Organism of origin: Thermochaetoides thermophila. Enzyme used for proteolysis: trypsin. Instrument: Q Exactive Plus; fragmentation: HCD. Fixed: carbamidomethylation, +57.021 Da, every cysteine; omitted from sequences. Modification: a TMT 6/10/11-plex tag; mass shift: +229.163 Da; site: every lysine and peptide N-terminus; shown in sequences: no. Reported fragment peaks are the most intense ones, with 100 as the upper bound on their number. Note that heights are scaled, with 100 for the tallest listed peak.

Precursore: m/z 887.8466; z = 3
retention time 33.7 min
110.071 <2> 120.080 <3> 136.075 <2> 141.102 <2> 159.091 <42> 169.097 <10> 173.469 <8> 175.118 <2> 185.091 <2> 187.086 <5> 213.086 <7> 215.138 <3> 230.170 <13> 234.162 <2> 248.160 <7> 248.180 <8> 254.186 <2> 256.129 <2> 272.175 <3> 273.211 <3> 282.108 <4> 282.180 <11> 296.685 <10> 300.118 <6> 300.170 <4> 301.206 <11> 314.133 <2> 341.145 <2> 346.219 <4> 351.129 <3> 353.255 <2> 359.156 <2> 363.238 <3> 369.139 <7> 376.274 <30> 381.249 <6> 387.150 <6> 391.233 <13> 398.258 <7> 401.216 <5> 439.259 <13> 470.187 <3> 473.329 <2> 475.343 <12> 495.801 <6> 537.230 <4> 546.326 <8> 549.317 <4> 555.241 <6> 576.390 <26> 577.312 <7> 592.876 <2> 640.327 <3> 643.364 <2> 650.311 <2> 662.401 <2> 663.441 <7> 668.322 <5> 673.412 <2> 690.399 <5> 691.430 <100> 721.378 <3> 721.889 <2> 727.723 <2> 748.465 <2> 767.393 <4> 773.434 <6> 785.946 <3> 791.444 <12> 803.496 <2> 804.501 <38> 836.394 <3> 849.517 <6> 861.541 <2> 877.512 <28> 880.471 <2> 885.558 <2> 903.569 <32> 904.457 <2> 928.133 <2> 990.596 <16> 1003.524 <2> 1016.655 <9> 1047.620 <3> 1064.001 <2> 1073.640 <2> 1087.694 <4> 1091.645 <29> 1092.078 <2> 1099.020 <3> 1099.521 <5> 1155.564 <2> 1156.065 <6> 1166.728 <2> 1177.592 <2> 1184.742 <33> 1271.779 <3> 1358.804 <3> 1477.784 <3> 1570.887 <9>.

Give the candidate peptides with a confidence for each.
1) APPPVWLTPDSSPAIVLDTVK [confident]

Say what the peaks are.
PA-CO internal (141.10); imm W (159.09); PA internal (169.10); SP internal (185.09); PD internal (213.09); LT internal (215.14); intact tag (230.17); SPA internal (256.13); WL-CO internal (272.18); a1 (273.21); PDS-H2O internal (282.11); PAI internal (282.18); PDS internal (300.12); WL internal (300.17); b1 (301.21); TPD internal (314.13); y1 (376.27); PAIV internal (381.25); PDSS internal (387.15); PPPV internal (391.23); b2 (398.26); WLT internal (401.22); y2 (475.34); PDSSPA internal (555.24); y3 (576.39); PPPVW internal (577.31); y9++ (592.88); a5 (663.44); PPPVWL internal (690.40); b5 (691.43); y13++ (785.95); y5 (804.50); a6 (849.52); b6 (877.51); y6-H2O (885.56); y6 (903.57); b7 (990.60); y7 (1016.66); b8-H2O (1073.64); y8 (1087.69); b8 (1091.65); y9-H2O (1166.73); y9 (1184.74); y10 (1271.78); y11 (1358.80); b12 (1477.78); y13 (1570.89)

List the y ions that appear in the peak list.
y1, y2, y3, y5, y6, y7, y8, y9, y10, y11 and y13.

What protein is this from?
Alpha-mannosidase (CTHT_0067100, G0SGP6, Chaetomium thermophilum), residues 976 to 996.

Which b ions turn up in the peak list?
b1, b2, b5, b6, b7, b8 and b12.

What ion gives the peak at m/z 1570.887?
The peak at m/z 1570.887 is assigned to y13, which represents the last 13 residues (PDSSPAIVLDTVK), charge 1+.